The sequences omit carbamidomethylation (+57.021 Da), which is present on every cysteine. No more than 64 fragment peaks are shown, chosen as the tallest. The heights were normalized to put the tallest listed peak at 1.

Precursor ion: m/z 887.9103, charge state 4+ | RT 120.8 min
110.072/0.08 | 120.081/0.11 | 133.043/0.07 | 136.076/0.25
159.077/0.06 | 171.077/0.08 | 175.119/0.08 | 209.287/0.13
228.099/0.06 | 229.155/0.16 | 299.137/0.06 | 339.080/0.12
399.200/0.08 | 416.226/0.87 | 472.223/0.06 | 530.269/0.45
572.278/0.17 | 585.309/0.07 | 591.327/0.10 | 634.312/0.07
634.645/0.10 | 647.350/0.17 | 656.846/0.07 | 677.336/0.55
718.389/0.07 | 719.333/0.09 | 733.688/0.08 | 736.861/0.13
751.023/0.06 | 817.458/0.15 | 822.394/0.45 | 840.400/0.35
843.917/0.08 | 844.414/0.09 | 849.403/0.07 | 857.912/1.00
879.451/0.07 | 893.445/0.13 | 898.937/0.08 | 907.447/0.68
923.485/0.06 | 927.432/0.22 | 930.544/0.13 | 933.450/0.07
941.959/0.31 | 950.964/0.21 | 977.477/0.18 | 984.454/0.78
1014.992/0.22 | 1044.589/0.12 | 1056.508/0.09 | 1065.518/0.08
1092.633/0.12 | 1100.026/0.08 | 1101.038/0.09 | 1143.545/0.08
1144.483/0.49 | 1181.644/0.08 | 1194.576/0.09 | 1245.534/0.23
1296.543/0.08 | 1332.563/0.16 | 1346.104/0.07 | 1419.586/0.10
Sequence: RIYVDAVINHMCGNAVSAGTSSTCGSYFNPGSR
Assignment confidence: 99%
Mods: only the fixed ones; Formula: C148H230N46O50S3; Precursor mass error: +2.5 ppm; Share of listed intensity explained: 84%; Backbone bonds with an ion: 24 of 32; Measured neutral mass: 3547.612 Da
Peaks accounted for:
857.91: b(15)^2+
416.23: y(4)
984.45: y(9)
907.45: b(16)^2+
677.34: y(6)
1144.48: y(10)
530.27: y(5)
822.39: b(14)^2+
840.40: y(7)
941.96: b(17)-H2O^2+
136.08: imm Y
1245.53: y(11)
927.43: y(8)
1014.99: b(19)^2+
950.96: b(17)^2+
977.48: b(18)-H2O^2+
572.28: b(15)^3+
647.35: b(5)
1332.56: y(12)
817.46: b(7)
930.54: b(8)
736.86: b(12)^2+
1044.59: b(9)
120.08: imm F
1419.59: y(13)
591.33: b(10)^2+
634.65: b(17)^3+ M+1
1056.51: b(20)-H2O^2+
1143.55: b(22)-H2O^2+
175.12: y(1)
1100.03: b(21)-H2O^2+
898.94: b(16)-NH3^2+
1181.64: b(10)
1065.52: b(20)^2+
399.20: y(4)-NH3
110.07: imm H
1346.10: b(26)-H2O^2+
133.04: imm C(cam)
718.39: b(6)
634.31: b(17)^3+
656.85: b(11)^2+
849.40: b(15)-NH3^2+
159.08: SA internal

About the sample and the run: Source organism: Homo sapiens. Experimental condition: material: stimulated saliva; extract: LysC and trypsin digest; method: nano-LC C18 reversed phase, Q Exactive HF, top12 DDA HCD. Fragment ions were generated by HCD.